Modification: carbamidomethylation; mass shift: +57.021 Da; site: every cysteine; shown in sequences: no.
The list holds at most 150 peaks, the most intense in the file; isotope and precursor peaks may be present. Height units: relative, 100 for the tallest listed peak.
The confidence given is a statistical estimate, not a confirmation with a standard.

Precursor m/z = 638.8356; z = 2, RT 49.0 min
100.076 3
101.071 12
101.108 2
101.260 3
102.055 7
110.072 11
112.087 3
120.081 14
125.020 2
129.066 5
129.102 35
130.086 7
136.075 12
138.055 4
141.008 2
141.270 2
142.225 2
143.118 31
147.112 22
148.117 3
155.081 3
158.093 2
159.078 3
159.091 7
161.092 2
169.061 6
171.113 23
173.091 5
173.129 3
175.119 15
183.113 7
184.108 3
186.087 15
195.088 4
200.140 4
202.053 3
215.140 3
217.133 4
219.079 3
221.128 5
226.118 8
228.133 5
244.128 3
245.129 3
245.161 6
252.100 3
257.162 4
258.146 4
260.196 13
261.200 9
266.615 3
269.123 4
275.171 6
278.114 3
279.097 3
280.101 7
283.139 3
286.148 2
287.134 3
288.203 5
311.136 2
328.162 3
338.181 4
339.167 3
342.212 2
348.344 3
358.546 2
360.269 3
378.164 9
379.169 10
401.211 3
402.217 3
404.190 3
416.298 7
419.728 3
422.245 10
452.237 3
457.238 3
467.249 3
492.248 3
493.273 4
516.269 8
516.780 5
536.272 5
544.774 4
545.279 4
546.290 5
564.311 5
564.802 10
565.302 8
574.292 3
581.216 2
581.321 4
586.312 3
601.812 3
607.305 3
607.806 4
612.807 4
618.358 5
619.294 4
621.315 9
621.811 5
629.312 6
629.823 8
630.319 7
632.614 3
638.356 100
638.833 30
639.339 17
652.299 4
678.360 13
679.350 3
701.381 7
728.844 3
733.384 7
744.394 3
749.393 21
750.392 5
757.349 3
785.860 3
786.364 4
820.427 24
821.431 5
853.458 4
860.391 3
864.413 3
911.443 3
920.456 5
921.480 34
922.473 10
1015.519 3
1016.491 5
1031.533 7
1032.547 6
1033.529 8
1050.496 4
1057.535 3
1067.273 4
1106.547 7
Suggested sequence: GLGQTAANAAFQK (prob. 99%)
Mods: none; Formula: C55H89N17O18; Calculated monoisotopic mass: 1275.6571 Da; Mass error: -0.4 ppm; Intensity explained: 44%; Backbone bonds with an ion: 11 of 12; Taxon: Marchantia polymorpha
Explained peaks: 147.112 is y(1), 275.171 is y(2), 422.245 is y(3), 493.273 is y(4), 564.311 is y(5), 678.360 is y(6), 749.393 is y(7), 820.427 is y(8), 921.480 is y(9), 1106.547 is y(11), 171.113 is b(2), 228.133 is b(3), 457.238 is b(5), 129.102 is y(1)-H2O, 130.086 is y(1)-NH3, 257.162 is y(2)-H2O, 258.146 is y(2)-NH3, 452.237 is y(9)-H2O 2+, 1031.533 is y(10)-H2O, 516.269 is y(10)-H2O 2+, 544.774 is y(11)-H2O 2+, 601.812 is y(12)-NH3 2+, 338.181 is b(4)-H2O, 339.167 is b(4)-NH3, 143.118 is a(2), 200.140 is a(3), 629.823 is prec-H2O 2+, 638.833 is prec 2+, 226.118 is TAA-H2O internal, 244.128 is TAA internal, 269.123 is GQT-H2O internal, 287.134 is GQT internal, 328.162 is AANA internal, 404.190 is NAAF internal, 101.071 is immonium Q, 101.108 is immonium K, 120.081 is immonium F, 148.117 is y(1) iso1, 545.279 is y(11)-H2O 2+ iso1, 630.319 is prec-H2O 2+ iso1, 639.339 is prec 2+ iso1, 750.392 is y(7) iso1, 821.431 is y(8) iso1

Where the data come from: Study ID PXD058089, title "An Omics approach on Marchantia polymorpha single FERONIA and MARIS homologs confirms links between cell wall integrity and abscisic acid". The sample was sourced from Marchantia polymorpha. Conditions of this sample: run type: fraction series; material: thallus with rhizoids; pooled conditions: Tak-1, Tak-2, Mpfer-1, Mpmri-1; extract: strong cation exchange fractionation; fraction: SCX fraction 8. Digested with trypsin. The mass spectrometer used was Q Exactive Plus, with HCD as the fragmentation method.